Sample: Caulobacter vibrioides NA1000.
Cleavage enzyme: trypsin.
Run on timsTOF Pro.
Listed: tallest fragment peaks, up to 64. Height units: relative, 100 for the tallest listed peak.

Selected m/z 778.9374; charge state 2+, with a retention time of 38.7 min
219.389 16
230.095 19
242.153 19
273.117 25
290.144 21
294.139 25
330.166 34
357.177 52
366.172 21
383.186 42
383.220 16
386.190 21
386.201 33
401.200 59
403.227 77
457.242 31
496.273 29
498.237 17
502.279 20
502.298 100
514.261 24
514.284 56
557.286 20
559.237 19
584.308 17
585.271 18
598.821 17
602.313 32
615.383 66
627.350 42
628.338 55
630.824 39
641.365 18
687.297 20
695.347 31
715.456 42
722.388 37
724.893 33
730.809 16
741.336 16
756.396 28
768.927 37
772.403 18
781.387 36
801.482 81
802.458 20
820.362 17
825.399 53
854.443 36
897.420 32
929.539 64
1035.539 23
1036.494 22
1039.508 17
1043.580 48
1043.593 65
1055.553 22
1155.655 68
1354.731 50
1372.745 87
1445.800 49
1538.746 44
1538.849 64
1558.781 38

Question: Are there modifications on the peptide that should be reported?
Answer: Yes, as follows: deamidation on Q4.

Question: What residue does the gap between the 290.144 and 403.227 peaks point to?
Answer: The gap amounts to 113.083; the matching residue is leucine or isoleucine (L/I) at residue mass 113.084.

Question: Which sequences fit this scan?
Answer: IASQ(+0.98)LNQSVLVIDR
Certainty: 95%
Close rivals: none in contention

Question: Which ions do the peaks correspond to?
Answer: [(502.30, "y4"), (1372.75, "y12"), (801.48, "y7"), (403.23, "y3"), (615.38, "y5"), (929.54, "y8"), (401.20, "b4"), (514.28, "b5"), (628.34, "b6"), (825.40, "b8-H2O"), (357.18, "internal-Q(+0.98)LN"), (1354.73, "y12-H2O"), (1043.58, "y9"), (383.19, "b4-H2O"), (722.39, "y13(2+)"), (330.17, "internal-SQ(+0.98)L"), (386.20, "y3-NH3"), (496.27, "b5-H2O"), (756.40, "b7"), (273.12, "y2-NH3"), (1055.55, "b10"), (290.14, "y2")]

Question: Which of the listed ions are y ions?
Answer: y2, y3, y4, y5, y7, y8, y9, y12 and y13.

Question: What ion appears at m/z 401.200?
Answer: Peak m/z 401.200 -> b4: the first 4 residues (IASQ), charge 1+.